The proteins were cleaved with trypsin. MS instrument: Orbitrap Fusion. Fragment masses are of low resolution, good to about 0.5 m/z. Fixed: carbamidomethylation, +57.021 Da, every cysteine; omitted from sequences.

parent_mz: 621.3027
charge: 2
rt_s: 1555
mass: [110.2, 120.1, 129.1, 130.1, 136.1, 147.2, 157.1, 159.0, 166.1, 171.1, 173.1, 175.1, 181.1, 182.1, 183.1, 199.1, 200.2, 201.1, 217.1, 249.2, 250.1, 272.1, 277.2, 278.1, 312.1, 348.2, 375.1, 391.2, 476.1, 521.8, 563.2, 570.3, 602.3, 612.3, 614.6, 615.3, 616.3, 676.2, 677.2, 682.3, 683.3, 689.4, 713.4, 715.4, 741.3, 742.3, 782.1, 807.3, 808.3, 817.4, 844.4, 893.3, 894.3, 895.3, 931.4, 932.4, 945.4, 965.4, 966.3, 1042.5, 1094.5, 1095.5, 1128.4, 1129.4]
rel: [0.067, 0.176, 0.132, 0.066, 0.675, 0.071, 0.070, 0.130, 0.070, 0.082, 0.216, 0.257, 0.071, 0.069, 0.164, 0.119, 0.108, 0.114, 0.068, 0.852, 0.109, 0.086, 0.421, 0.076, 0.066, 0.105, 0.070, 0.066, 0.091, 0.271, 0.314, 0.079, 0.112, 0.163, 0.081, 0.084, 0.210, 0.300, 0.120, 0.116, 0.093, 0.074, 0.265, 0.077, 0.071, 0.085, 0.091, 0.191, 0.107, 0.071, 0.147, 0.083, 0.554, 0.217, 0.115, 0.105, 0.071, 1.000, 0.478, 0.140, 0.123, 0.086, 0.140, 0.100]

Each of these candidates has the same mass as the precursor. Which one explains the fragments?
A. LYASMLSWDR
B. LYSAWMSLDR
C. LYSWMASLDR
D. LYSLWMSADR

A - LYASMLSWDR. Matching b and y ions: 10 for A, 5 for B, 4 for C and 4 for D.

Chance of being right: 0.99
Labelled peaks: immonium Y at 136.1, y(1)-H2O at 157.1, immonium W at 159.0, y(1) at 175.1, a(2) at 249.2, y(2)-H2O at 272.1, b(2) at 277.2, b(3) at 348.2, y(3) at 476.1, y(4) at 563.2, precursor-H2O++ at 612.3, y(5) at 676.2, y(5) iso1 at 677.2, y(6) at 807.3, y(6) iso1 at 808.3, y(7) at 894.3, y(7) iso1 at 895.3, y(8) at 965.4, y(8) iso1 at 966.3, y(9) at 1128.4, y(9) iso1 at 1129.4